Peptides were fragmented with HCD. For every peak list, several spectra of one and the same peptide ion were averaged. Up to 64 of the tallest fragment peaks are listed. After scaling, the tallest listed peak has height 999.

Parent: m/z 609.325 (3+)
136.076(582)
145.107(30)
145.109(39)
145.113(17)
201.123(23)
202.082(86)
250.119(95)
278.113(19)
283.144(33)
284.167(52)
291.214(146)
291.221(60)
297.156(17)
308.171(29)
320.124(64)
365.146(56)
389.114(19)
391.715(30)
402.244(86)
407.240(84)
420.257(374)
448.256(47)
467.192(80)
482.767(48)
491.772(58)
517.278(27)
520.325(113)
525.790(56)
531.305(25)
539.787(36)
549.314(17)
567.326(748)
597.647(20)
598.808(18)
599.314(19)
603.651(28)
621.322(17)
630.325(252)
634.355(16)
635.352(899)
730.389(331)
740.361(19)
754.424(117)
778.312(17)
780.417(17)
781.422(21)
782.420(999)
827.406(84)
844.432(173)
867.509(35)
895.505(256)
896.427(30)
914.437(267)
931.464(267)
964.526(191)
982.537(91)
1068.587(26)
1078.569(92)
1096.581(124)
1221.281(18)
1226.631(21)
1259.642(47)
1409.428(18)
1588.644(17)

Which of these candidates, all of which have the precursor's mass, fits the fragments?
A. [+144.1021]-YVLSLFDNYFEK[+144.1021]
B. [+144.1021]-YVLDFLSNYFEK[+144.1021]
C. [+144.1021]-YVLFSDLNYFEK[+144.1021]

Option B, [+144.1021]-YVLDFLSNYFEK[+144.1021].

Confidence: 0.99
Annotated peaks:
imm(Y) 136.076
whole tag 145.109
int LS 201.123
int SN 202.082
int NY-CO 250.119
int NY 278.113
y3^2 284.167
y1 291.214
b1 308.171
int SNY 365.146
y2-H2O 402.244
b2 407.240
y2 420.257
b3 520.325
y3-H2O 549.314
y3 567.326
precursor-NH3^3 603.651
b4 635.352
y4 730.389
a5 754.424
b5 782.420
y5-NH3 827.406
y5 844.432
a6 867.509
b6 895.505
y6-NH3 914.437
y6 931.464
b7-H2O 964.526
b7 982.537
a8 1068.587
b8-H2O 1078.569
b8 1096.581
b9 1259.642